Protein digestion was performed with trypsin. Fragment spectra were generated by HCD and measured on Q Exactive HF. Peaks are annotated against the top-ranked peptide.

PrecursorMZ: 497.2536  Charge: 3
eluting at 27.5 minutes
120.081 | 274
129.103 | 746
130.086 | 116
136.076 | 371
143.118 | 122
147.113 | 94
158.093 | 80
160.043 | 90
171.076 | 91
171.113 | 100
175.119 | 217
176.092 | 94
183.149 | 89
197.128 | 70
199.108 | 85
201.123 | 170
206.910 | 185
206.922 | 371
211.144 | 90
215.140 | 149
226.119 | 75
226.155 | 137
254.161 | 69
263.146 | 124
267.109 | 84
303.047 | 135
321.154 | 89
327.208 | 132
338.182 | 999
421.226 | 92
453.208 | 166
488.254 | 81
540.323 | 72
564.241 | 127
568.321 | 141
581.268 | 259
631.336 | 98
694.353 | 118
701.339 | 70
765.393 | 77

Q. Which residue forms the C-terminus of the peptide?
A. The residue is arginine (R).

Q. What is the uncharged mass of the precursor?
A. Computed: 1488.739 Da. Method: (m/z − 1.00728) × 3.

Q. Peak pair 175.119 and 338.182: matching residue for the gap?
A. The gap is 163.063, which matches tyrosine (Y), residue mass 163.063.

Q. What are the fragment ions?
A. 175.119 y1 | 338.182 y2 | 453.208 y3 | 581.268 y4 | 694.353 y5 | 765.393 y6 | 631.336 y10²⁺ | 421.226 y10³⁺ | 158.093 y1-NH3 | 321.154 y2-NH3 | 564.241 y4-NH3 | 568.321 int PRDKA | 136.076 imm(Y)

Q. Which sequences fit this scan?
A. {"(+42.01)-ADPRDKALQDYR": "high, 98%"}